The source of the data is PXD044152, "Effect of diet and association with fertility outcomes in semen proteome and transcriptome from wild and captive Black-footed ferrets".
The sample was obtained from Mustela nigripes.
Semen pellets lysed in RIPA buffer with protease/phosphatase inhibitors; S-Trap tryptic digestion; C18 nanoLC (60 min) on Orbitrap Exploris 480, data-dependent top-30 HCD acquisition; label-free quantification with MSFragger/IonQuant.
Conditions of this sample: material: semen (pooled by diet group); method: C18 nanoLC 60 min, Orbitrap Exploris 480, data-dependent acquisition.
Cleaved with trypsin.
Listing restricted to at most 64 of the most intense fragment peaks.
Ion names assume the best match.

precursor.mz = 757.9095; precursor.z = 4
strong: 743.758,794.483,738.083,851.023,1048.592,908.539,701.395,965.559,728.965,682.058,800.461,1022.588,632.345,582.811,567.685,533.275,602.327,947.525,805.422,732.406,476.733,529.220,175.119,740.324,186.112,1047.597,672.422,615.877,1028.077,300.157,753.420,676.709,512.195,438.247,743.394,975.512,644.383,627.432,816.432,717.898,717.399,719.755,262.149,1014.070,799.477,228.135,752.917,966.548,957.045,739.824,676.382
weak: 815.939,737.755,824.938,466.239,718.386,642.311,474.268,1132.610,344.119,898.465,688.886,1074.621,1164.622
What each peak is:
y1 175.12
internal EVA 300.16
y4 474.27
b8^2 476.73
b9^2 533.28
b10^2 582.81
y5 602.33
b11^2 632.35
b12^2 688.89
y6 701.40
b13^2 717.40
b13^2 M+1 717.90
b14^2 752.92
b14^2 M+1 753.42
y7 800.46
b16-H2O^2 815.94
b16-NH3^2 816.43
b16^2 824.94
b17^2 898.47
y8 947.53
y10 1132.61
b10 1164.62
Match: [+42.0106]-ATEARPFHLVVLGASGFTGQFVVQEVAR
Confidence in the match: high
PTMs: acetylation on the N-terminus | Molecular formula: C138H214N38O39 | Explained intensity: 28% | Bonds covered: 16 of 27 | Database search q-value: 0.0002 | Residues the ladder does not order: A1-H8, S15-G16, G19-Q20, E25-A27